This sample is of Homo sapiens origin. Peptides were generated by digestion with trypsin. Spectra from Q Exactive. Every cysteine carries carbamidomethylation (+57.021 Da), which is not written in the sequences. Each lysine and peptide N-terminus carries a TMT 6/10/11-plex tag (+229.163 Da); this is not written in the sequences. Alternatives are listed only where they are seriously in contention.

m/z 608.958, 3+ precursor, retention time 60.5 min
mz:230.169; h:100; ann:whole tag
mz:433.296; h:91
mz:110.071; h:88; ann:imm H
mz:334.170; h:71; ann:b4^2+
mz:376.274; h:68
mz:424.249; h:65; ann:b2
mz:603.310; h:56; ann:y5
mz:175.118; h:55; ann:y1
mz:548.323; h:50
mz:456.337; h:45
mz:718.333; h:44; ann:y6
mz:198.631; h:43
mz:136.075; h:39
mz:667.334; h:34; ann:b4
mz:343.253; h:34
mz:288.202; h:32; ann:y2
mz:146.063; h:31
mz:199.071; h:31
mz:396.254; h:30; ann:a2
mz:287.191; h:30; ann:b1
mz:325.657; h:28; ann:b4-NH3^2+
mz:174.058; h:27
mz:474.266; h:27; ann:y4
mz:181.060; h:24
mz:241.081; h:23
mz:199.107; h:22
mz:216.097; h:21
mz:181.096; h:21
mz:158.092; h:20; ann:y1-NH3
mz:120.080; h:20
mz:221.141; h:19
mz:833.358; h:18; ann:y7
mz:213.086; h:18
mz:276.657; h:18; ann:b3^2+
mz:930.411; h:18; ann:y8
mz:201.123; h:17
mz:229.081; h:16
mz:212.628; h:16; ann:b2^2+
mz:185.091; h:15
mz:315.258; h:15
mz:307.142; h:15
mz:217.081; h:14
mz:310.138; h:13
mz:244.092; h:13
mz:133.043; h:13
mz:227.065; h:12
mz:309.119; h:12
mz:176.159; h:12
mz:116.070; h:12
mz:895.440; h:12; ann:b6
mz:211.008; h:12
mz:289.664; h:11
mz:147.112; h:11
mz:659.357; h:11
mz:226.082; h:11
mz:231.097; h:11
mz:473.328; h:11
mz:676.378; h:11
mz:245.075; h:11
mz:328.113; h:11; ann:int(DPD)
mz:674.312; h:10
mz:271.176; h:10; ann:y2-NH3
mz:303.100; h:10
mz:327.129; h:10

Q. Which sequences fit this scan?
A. GHQDLDPDN(deam)EGELR [0.99]

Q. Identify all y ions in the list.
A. y1, y2, y4, y5, y6, y7 and y8.

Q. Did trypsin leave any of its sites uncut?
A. None.